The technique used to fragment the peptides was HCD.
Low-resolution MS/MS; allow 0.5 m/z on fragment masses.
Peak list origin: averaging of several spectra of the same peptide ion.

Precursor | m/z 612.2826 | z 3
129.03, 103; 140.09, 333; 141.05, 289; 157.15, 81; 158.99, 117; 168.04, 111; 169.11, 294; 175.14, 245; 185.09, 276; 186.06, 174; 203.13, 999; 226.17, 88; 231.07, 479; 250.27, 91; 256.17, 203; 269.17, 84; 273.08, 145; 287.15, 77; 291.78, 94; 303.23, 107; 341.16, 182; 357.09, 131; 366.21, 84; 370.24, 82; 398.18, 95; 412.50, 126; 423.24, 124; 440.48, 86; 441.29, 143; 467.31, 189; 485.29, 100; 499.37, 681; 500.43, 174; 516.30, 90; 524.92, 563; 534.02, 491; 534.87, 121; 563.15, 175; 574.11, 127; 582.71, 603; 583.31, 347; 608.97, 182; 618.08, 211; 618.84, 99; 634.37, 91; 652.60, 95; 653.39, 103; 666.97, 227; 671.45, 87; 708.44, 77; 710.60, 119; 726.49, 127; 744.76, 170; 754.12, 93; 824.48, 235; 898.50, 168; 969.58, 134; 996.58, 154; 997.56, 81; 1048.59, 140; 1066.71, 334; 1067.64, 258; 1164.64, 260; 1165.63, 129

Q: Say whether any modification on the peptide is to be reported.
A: Yep: phosphorylation on T15.

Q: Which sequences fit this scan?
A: TEGGASPAPAGDGST[+79.9663]PVKR (confidence 90%); or TEGGASPAPAGDGS[+79.9663]TPVKR (confidence 10%)
The site of the modification is ambiguous.

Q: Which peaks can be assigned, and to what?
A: 203.13 (a2); 499.37 (y4); 582.71 (y11^2+); 534.02 (y11-H3PO4^2+ or y10^2+); 231.07 (b2); 1164.64 (y11); 175.14 (y1); 824.48 (y7); 666.97 (y13^2+); 618.08 (y13-H3PO4^2+ or y12^2+); 500.43 (y4 iso1); 898.50 (y9-H3PO4); 996.58 (y9); 969.58 (y10-H3PO4); 1165.63 (y11 iso1); 726.49 (y7-H3PO4); 710.60 (y14^2+); 303.23 (y2); 653.39 (b8-H2O); 485.29 (b6-H2O or y10-H3PO4^2+); 398.18 (b5-H2O); 754.12 (y17-H3PO4^2+); 250.27 (y4^2+); 671.45 (b8); 157.15 (y1-H2O); 997.56 (y9 iso1); 708.44 (b16-H2O^2+)

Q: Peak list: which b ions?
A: b2 and b8.